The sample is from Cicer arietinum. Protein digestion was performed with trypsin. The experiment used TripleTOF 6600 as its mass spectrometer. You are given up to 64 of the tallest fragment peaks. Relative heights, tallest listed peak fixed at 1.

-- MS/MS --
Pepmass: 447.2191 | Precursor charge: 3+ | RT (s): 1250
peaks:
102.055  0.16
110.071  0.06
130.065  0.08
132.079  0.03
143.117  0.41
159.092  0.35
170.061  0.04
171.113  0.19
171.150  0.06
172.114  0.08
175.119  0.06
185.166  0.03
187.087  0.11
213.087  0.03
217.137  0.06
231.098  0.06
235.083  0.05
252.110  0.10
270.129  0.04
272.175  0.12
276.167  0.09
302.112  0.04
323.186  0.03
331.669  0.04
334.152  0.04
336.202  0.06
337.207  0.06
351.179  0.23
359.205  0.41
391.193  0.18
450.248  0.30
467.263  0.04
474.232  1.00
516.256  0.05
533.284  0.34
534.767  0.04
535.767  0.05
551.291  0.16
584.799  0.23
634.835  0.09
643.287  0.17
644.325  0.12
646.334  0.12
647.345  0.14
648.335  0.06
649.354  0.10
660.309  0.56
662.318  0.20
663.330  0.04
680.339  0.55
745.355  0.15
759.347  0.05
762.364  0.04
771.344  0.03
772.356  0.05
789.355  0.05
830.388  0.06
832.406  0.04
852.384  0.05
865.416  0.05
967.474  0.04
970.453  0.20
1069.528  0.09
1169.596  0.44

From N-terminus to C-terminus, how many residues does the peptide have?
11 residues in total.

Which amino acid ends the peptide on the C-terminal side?
R, arginine.

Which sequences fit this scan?
NHVVTEWDSPR
Est. probability: 99%
Lower-ranked matches: none

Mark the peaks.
{"102.055": "imm(E)", "110.071": "imm(H)", "159.092": "imm(W)", "175.119": "y1", "213.087": "int(TE-H2O)", "231.098": "int(TE)", "235.083": "b2-NH3", "252.110": "b2", "272.175": "y2", "302.112": "int(WD)", "323.186": "a3", "331.669": "b6-H2O^2", "334.152": "b3-NH3", "336.202": "int(HVV)", "351.179": "b3", "359.205": "y3", "450.248": "b4", "474.232": "y4", "533.284": "b5-H2O", "535.767": "y9-H2O^2", "551.291": "b5", "643.287": "y5-NH3", "660.309": "y5", "680.339": "b6", "771.344": "y6-H2O", "789.355": "y6"}

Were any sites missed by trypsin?
There are none.

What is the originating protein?
(S)-2-hydroxy-acid oxidase (LOC101506877, A0A1S2YHL1), residues 353 to 363.